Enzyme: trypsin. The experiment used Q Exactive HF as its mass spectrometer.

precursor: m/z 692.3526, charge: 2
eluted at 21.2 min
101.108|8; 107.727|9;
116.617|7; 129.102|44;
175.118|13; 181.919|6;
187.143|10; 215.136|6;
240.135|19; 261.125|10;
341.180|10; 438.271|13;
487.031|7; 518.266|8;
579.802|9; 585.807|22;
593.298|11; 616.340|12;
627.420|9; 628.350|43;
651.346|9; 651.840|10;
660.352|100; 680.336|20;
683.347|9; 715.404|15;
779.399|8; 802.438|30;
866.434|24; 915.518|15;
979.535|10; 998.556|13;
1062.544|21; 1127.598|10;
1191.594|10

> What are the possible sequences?
KEM[Oxidation]LSVSGTIM[Oxidation]R (0.99)

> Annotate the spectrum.
a1+	101.108
y1+	175.118
b2-H2O+	240.135
b3-CH4SO+	341.180
b4+	518.266
y5+	593.298
y6-CH4SO+	616.340
p-CH4SO++	660.352
y6+	680.336
p-H2O++	683.347
y7-CH4SO+	715.404
y7+	779.399
y8-CH4SO+	802.438
y8+	866.434
y9-CH4SO+	915.518
y9+	979.535
b10+	1062.544
b11-H2O+	1191.594

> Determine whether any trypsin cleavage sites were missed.
Yes, 1: after K1.

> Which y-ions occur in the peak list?
y1, y5, y6, y7, y8 and y9.